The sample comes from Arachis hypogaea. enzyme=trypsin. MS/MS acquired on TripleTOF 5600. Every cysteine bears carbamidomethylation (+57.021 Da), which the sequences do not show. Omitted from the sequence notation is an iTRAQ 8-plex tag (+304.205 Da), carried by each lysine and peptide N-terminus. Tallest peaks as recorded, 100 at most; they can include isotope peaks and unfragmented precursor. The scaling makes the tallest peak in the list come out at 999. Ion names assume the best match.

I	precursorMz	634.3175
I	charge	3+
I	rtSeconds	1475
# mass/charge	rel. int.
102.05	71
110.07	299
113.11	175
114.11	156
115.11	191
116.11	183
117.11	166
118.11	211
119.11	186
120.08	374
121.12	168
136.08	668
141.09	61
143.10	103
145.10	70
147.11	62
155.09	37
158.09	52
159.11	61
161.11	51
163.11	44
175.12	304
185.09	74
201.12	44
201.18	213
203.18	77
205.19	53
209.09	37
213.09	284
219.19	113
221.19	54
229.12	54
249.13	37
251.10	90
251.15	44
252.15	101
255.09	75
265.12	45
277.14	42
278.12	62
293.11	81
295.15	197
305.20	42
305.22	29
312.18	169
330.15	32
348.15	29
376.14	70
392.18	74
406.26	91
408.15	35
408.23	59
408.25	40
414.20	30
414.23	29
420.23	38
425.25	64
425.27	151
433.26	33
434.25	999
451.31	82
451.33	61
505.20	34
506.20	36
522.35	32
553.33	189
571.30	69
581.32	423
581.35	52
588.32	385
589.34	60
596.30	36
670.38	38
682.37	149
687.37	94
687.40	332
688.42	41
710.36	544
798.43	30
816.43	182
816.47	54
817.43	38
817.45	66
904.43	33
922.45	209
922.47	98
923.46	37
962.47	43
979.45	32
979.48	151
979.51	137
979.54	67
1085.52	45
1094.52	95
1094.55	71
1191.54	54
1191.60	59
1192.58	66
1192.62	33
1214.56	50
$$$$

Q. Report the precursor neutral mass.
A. The m/z less the proton mass (1.00728), all multiplied by 3, is 1899.931 Da.

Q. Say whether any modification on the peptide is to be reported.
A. Nope.

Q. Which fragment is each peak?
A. 175.12 -> y1 +R, 312.18 -> y2 +H, 425.27 -> y3 +L, 588.32 -> y4 +Y, 687.40 -> y5 +V, 816.43 -> y6 +E, 979.51 -> y7 +Y, 1094.52 -> y8 +D, 1191.60 -> y9 +P, 596.30 -> y9++, 434.25 -> b1 +E, 581.32 -> b2 +F, 710.36 -> b3 +E, 922.45 -> b5 +PD, 1085.52 -> b6 +Y, 1214.56 -> b7 +E, 158.09 -> y1-NH3, 295.15 -> y2-NH3, 408.23 -> y3-NH3, 571.30 -> y4-NH3, 670.38 -> y5-NH3, 798.43 -> y6-H2O, 962.47 -> y7-NH3, 904.43 -> b5-H2O, 406.26 -> a1, 553.33 -> a2, 682.37 -> a3, 185.09 -> int PD-CO, 213.09 -> int PD, 229.12 -> int EV, 392.18 -> int YEV, 505.20 -> int EPDY, 102.05 -> Imm-E, 110.07 -> Imm-H, 136.08 -> Imm-Y, 113.11 -> reporter, 114.11 -> reporter, 115.11 -> reporter, 116.11 -> reporter, 117.11 -> reporter, 118.11 -> reporter, 119.11 -> reporter, 121.12 -> reporter, 817.43 -> y6 13C

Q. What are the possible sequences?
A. EFEPDYEVYLHR (near certain)

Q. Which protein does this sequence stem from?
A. RNA helicase (Ahy_A02g005555, A0A445E6Z9), residues 468 to 479 (other genes whose proteins hold it: 2).

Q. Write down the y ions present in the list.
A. y1, y2, y3, y4, y5, y6, y7, y8 and y9.